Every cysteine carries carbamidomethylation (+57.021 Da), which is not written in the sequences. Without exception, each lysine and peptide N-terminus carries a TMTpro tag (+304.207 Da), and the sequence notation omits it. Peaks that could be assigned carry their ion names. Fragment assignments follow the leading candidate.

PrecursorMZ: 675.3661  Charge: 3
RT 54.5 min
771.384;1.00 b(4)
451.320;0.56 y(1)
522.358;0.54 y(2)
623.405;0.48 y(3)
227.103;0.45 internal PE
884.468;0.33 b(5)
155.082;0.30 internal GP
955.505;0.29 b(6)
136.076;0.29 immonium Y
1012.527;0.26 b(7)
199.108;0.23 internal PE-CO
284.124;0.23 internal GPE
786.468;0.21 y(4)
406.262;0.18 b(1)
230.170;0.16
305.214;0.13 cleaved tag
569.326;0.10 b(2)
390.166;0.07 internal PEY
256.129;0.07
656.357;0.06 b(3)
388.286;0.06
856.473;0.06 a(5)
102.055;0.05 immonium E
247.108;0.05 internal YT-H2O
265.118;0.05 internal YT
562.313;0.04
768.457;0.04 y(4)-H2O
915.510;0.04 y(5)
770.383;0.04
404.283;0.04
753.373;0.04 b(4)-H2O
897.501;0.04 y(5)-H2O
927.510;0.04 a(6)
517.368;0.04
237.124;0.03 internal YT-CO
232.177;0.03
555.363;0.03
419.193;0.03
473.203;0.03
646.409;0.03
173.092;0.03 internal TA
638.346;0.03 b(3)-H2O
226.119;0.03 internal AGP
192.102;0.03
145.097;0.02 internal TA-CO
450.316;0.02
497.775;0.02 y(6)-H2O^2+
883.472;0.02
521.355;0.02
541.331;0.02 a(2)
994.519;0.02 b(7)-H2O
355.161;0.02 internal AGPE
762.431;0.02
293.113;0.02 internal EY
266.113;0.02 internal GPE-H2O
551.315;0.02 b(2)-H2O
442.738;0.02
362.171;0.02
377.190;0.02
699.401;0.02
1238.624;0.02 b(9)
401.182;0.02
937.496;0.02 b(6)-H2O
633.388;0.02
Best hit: TYSDLAGPEYTAK
Estimated confidence: 0.99
Chemical formula: C79[13C]14H144N16[15N]4O29
Calculated mass: 2023.0759 Da
Matched intensity: 88%
Bond coverage: 12 of 12
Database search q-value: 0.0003
Protein: Mitochondrial phosphate carrier protein 3, mitochondrial (MPT3, Q9FMU6)
Order taken from the database: none

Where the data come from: The sample was obtained from Arabidopsis thaliana. Conditions of this sample: material: seedlings; medium: MS solid medium. The sample was digested using trypsin. Acquisition: HCD on Q Exactive HF.